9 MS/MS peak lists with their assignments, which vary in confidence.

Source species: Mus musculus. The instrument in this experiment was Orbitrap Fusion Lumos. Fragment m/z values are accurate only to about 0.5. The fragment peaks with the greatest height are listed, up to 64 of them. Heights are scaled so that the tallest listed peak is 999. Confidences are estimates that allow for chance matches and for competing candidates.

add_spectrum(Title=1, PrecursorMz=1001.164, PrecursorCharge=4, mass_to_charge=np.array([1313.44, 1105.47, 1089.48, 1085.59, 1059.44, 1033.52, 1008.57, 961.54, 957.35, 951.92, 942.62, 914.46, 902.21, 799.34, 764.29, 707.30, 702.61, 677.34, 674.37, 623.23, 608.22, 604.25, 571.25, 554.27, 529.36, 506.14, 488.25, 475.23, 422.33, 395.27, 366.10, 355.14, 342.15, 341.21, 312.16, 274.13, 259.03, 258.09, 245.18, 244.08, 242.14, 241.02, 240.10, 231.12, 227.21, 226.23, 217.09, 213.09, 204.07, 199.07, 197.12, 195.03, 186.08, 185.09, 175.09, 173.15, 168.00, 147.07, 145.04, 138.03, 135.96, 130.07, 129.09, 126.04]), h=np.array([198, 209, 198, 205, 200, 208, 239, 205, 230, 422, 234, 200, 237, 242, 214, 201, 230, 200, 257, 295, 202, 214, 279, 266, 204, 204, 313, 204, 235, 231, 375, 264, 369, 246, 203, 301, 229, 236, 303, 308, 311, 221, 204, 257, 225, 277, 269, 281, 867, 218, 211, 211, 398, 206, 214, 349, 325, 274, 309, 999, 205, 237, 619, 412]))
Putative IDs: no confident match

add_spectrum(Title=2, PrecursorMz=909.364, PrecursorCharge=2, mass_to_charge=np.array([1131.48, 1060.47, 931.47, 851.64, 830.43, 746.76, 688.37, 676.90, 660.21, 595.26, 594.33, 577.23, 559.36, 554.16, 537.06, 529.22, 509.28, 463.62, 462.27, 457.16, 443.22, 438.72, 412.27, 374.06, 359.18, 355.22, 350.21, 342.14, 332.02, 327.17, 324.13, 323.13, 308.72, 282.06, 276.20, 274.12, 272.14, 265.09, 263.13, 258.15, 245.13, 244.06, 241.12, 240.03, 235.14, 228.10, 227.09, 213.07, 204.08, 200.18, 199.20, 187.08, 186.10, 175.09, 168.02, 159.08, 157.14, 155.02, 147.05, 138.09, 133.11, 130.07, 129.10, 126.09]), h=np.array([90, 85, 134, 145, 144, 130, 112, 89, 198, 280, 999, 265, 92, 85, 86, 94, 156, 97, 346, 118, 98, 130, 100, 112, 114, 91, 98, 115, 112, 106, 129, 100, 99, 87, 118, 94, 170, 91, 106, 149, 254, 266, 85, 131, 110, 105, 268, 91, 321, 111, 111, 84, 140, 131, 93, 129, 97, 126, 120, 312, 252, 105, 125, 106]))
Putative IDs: no confident match

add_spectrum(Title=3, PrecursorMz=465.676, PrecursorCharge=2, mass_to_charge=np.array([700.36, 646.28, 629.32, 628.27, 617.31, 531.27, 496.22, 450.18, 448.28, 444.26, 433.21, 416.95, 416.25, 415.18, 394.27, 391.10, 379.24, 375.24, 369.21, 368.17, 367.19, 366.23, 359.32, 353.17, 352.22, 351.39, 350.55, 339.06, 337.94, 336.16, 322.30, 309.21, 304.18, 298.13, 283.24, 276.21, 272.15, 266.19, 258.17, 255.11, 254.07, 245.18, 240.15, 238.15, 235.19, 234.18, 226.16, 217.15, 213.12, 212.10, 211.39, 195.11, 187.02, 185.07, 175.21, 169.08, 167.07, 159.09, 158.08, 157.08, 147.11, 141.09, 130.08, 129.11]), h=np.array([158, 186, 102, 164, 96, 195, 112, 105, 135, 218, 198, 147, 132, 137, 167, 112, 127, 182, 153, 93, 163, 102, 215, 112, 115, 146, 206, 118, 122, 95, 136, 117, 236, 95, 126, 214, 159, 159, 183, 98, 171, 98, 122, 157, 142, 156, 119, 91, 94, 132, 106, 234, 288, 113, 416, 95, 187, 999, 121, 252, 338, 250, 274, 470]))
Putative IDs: {"DADS[Phospho]SVEK": "55%", "DADSS[Phospho]VEK": "45%"}
The peaks do not settle the modification site.
From protein: Protachykinin-1 (Tac1, P41539)
Annotation, taking the likeliest candidate: 129.11 = y1-H2O; 147.11 = y1; 159.09 = a2; 169.08 = b2-H2O; 187.02 = b2; 276.21 = y2; 375.24 = y3; 531.27 = y5-H3PO4; 646.28 = y6-H3PO4

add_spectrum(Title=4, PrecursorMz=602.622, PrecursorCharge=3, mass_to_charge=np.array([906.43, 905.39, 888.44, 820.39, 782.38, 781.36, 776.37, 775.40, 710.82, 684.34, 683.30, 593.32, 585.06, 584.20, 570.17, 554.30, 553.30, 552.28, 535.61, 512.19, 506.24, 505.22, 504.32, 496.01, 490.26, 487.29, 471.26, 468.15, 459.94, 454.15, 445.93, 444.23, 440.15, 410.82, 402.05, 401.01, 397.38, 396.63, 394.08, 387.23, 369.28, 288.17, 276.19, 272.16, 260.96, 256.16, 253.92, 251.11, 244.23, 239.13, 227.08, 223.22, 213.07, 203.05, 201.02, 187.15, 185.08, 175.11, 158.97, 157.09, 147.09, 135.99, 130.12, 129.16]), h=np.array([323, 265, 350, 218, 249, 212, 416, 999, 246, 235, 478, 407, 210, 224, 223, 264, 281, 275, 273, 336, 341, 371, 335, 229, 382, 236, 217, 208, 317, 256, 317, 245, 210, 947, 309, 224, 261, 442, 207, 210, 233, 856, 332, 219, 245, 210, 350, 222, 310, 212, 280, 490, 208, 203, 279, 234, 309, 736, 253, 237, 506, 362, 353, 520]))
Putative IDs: {"LRQSS[Phospho]EHIGLDSDLR": "55%", "LRQS[Phospho]SEHIGLDSDLR": "40%"}
The peaks do not settle the modification site.
From protein: DENN domain-containing protein 5B (Dennd5b, A2RSQ0)
Annotation, taking the likeliest candidate: 157.09 = y1-H2O; 175.11 = y1; 288.17 = y2; 410.82 = b7-H3PO4^2; 459.94 = b7^2; 490.26 = y4; 496.01 = b9-H3PO4^2; 552.28 = b10-H3PO4^2; 570.17 = p-H3PO4^3; 683.30 = b6-H3PO4; 684.34 = b6-H3PO4 isotope; 710.82 = b13-H3PO4^2; 775.40 = y7; 776.37 = y7 isotope; 781.36 = b6; 820.39 = b7-H3PO4; 888.44 = y8

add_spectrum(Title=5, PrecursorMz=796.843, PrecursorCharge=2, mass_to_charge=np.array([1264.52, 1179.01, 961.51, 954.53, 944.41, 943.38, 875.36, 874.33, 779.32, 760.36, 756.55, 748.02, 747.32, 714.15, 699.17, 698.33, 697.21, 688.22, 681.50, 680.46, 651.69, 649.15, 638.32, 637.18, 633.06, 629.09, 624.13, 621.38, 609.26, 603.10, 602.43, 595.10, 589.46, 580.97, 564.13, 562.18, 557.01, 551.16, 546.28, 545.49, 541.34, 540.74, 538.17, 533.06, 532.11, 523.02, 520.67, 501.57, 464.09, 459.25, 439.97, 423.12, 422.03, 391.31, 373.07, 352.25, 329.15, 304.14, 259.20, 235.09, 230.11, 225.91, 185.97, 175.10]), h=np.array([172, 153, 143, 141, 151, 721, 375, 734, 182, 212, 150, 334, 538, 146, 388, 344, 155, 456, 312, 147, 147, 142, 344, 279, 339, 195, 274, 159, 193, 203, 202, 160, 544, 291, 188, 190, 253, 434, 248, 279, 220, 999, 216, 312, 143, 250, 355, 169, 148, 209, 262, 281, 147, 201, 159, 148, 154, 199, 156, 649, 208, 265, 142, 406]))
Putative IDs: not identified

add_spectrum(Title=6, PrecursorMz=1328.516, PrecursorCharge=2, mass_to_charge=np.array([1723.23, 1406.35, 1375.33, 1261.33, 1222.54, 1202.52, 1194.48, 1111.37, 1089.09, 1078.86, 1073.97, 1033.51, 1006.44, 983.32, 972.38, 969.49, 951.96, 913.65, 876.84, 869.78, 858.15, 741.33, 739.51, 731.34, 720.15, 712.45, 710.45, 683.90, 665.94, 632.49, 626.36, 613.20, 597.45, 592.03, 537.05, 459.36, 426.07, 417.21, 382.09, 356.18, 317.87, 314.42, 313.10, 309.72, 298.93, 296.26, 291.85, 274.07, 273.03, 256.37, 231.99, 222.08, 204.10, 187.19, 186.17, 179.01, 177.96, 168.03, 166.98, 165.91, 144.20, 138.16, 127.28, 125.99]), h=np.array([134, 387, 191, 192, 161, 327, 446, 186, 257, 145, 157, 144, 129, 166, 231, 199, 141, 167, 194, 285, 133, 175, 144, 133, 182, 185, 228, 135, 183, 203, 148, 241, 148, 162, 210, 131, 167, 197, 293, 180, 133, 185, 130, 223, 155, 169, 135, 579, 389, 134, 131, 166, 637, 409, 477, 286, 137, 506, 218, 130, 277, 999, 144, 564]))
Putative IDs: not identified

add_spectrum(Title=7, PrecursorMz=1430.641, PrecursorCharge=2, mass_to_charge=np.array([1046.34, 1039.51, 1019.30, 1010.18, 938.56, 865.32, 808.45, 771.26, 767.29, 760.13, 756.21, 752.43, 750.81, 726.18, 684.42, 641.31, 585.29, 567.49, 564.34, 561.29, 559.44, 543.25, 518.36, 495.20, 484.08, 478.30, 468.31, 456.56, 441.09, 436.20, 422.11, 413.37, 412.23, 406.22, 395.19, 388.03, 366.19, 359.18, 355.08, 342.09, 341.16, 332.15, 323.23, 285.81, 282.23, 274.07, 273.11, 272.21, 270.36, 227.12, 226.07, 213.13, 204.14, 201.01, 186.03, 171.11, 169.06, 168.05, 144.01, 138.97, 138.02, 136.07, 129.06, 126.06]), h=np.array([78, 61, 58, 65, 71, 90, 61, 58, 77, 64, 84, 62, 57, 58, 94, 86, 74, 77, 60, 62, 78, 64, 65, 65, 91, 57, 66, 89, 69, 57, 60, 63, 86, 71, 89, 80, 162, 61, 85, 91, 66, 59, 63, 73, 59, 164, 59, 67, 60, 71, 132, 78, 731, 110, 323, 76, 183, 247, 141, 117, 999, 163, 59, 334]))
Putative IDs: unassigned

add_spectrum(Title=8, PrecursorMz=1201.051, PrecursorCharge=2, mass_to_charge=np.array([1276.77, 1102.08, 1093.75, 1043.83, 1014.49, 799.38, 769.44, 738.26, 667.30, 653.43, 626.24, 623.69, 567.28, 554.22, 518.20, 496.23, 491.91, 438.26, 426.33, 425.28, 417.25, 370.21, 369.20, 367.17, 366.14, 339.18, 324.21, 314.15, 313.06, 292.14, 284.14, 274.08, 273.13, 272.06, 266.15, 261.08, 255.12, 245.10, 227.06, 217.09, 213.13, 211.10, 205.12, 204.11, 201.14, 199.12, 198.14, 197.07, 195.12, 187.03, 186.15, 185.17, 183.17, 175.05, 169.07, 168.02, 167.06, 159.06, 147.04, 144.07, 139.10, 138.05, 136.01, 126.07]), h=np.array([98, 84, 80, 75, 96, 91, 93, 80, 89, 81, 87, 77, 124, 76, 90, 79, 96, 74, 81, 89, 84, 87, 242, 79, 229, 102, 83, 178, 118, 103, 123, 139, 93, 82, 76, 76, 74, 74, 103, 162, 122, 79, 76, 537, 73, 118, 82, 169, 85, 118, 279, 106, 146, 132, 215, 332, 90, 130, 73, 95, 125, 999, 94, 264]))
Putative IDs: no peptide assigned

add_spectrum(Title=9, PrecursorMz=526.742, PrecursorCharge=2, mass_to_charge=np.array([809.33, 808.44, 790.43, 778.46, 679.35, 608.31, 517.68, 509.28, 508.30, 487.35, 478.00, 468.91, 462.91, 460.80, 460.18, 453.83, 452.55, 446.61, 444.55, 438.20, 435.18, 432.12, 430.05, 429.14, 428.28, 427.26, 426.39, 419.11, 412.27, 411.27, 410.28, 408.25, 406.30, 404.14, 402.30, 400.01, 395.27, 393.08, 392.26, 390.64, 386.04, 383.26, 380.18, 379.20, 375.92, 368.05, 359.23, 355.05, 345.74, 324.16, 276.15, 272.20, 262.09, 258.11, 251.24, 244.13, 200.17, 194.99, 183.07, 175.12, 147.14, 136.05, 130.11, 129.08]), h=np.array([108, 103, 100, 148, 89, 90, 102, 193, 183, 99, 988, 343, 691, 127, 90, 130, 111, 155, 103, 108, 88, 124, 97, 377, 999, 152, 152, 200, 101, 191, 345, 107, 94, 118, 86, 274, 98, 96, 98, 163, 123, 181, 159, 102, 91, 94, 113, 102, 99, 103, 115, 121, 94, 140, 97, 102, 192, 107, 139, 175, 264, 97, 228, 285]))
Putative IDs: {"SSPRPT[Phospho]AEK": "75%", "SS[Phospho]PRPTAEK": "15%"}
The peaks do not settle the modification site.
From protein: AF4/FMR2 family member 4 (Aff4, Q9ESC8)
Annotation, taking the likeliest candidate: 129.08 = y1-H2O; 147.14 = y1 or a2; 175.12 = b2; 244.13 = a3; 272.20 = b3; 276.15 = y2; 410.28 = b4-H2O; 428.28 = b4; 429.14 = b4 isotope; 478.00 = p-H3PO4^2; 508.30 = b5-NH3; 517.68 = p-H2O^2; 608.31 = b6-H3PO4 or y5-NH3; 679.35 = b7-H3PO4; 808.44 = b8-H3PO4